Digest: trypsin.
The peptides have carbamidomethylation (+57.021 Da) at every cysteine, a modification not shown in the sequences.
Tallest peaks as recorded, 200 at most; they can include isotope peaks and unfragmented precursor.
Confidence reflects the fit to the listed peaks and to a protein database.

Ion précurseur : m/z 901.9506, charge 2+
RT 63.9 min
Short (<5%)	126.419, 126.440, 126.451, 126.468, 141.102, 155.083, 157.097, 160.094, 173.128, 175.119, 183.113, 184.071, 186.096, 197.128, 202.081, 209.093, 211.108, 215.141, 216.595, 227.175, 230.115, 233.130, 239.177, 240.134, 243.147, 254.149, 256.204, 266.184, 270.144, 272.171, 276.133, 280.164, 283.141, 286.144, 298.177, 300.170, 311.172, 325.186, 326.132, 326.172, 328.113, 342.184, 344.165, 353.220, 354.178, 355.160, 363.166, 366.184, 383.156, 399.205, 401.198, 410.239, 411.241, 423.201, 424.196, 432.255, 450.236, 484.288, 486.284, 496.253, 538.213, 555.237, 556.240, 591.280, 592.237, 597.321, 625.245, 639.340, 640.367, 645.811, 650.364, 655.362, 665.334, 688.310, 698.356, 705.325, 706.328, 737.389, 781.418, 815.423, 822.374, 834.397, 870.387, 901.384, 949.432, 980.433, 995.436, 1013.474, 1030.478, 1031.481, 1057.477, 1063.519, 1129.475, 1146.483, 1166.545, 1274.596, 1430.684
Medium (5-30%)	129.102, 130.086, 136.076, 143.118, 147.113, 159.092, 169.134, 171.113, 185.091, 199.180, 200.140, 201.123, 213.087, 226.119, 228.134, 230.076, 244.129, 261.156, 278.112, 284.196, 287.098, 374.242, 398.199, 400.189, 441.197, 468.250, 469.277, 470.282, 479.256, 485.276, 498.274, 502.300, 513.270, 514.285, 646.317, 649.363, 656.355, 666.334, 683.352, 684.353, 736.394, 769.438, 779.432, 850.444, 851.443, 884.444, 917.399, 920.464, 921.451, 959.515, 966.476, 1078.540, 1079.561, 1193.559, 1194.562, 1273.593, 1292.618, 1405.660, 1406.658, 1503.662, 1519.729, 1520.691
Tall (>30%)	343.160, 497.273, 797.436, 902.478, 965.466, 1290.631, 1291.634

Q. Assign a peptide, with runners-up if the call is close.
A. GLINDPDIDNSFQINK
Probability correct: 99%

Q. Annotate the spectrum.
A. y11 iso1 = 1291.634, y11 = 1290.631, y8 = 965.466, internal-IND = 343.160, y2 = 261.156, b2 = 171.113, y7 = 850.444, b3 = 284.196, y3 = 374.242, a2 = 143.118, y1-H2O = 129.102, b5 = 513.270, y11-NH3 = 1273.593, y9 = 1078.540, y4 = 502.300, y6 = 736.394, y1 = 147.113, y4-NH3 = 485.276, y8 iso1 = 966.476, y5 = 649.363, y10 = 1193.559, internal-DPDI = 441.197, y10 iso1 = 1194.562, y2-NH3 = 244.129, y7 iso1 = 851.443, y1-NH3 = 130.086, y12 = 1405.660, y13 = 1519.729, y11-NH3 iso1 = 1274.596, y11++ = 645.811, y5 iso1 = 650.364, internal-PDIDN = 555.237, internal-SFQ = 363.166, internal-DPD = 328.113, internal-PDI = 326.172, y4-H2O = 484.288, a3 = 256.204, b3-H2O = 266.184, y2-H2O = 243.147, internal-IND iso1 = 344.165